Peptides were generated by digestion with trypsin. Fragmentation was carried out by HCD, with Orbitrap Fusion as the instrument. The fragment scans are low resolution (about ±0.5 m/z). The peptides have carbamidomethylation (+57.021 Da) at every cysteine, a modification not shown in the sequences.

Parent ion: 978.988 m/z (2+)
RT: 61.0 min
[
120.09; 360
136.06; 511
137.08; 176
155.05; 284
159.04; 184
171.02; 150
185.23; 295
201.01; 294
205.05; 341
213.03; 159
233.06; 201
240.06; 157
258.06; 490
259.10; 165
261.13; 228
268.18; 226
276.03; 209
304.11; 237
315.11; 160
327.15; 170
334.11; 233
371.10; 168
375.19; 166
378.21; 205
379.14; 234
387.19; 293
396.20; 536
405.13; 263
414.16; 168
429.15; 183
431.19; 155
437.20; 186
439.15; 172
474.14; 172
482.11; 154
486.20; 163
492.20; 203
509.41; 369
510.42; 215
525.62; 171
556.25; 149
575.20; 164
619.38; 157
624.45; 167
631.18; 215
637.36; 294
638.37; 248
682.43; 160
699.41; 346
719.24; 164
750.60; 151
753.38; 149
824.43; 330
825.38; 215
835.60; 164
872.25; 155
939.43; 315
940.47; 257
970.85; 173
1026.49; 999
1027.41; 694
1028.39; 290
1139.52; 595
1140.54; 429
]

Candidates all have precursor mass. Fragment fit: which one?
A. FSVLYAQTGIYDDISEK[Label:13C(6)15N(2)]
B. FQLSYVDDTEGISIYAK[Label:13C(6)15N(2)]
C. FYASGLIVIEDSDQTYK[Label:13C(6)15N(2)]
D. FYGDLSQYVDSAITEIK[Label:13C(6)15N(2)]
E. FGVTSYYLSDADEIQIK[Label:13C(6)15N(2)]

The answer is E. The b and y ion matches total 5 for A, 2 for B, 1 for C, 5 for D and 14 for E.

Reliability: near certain
Ion assignments:
  136.06 Y immonium
  155.05 y_1
  205.05 b_2
  268.18 y_2
  276.03 a_3
  304.11 b_3
  378.21 y_3-H2O
  387.19 b_4-H2O
  396.20 y_3
  405.13 b_4
  474.14 b_5-H2O
  492.20 b_5
  509.41 y_4
  638.37 y_5
  753.38 y_6
  824.43 y_7
  825.38 y_7 M+1
  939.43 y_8
  1026.49 y_9
  1027.41 y_9 M+1
  1139.52 y_10
  1140.54 y_10 M+1